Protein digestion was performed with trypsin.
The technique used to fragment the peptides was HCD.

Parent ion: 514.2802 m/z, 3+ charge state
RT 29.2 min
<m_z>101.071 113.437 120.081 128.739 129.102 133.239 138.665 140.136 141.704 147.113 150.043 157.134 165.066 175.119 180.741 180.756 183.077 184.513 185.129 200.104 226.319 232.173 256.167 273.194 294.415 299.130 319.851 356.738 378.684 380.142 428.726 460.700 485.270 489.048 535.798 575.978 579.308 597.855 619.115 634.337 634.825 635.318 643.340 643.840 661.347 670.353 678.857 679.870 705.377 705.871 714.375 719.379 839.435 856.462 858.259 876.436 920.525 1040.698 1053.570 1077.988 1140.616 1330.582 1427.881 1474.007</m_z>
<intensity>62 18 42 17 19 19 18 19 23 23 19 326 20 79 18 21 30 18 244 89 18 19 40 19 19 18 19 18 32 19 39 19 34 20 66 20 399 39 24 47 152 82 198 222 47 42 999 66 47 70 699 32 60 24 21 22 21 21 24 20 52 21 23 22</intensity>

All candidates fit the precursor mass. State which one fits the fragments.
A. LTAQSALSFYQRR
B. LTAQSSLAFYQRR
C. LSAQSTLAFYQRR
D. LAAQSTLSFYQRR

The answer is LAAQSTLSFYQRR, option D.

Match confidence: 99%
Peaks accounted for: y1 175.119, y6(2+) 428.726, y7(2+) 485.270, y9(2+) 579.308, y10(2+) 643.340, y11(2+) 678.857, y12(2+) 714.375, b2 185.129, b3 256.167, y10-H2O(2+) 634.337, y10-NH3(2+) 634.825, y12-H2O(2+) 705.377, a2 157.134, internal AQ 200.104, imm. Q 101.071, imm. F 120.081, y10(2+) 13C 643.840